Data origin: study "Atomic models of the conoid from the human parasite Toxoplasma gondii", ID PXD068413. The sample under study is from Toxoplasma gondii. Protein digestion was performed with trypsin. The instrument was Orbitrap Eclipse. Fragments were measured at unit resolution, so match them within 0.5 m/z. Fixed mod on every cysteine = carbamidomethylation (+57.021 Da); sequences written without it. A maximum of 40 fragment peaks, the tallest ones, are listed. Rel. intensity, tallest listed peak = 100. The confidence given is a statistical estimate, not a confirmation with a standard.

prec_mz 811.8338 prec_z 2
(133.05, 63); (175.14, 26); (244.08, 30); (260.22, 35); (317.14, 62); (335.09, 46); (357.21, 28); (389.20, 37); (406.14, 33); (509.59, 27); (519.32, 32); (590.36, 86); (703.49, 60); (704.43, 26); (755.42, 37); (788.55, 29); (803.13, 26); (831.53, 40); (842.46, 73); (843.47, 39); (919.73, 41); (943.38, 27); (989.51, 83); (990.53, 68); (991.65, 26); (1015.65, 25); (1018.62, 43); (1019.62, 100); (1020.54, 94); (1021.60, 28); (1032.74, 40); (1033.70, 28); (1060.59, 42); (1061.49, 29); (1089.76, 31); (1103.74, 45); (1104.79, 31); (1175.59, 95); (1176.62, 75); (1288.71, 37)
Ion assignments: {"406.14": "y3", "755.42": "y6", "842.46": "y7", "989.51": "y8", "1060.59": "y9", "1175.59": "y10", "1288.71": "y11", "175.14": "b2 or y1", "317.14": "b3-H2O or y2-H2O", "335.09": "b3 or y2", "803.13": "parent-H2O^2", "843.47": "y7 13C", "1061.49": "y9 13C", "1176.62": "y10 13C"}
Sequence: SSCLN[Deamidated]AFSSFDACR
Match confidence: high, 90%
Calculated mass: 1621.6501 Da; Matched intensity: 39%; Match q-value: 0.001; Taxon: Toxoplasma gondii; Neutral mass: 1621.653 Da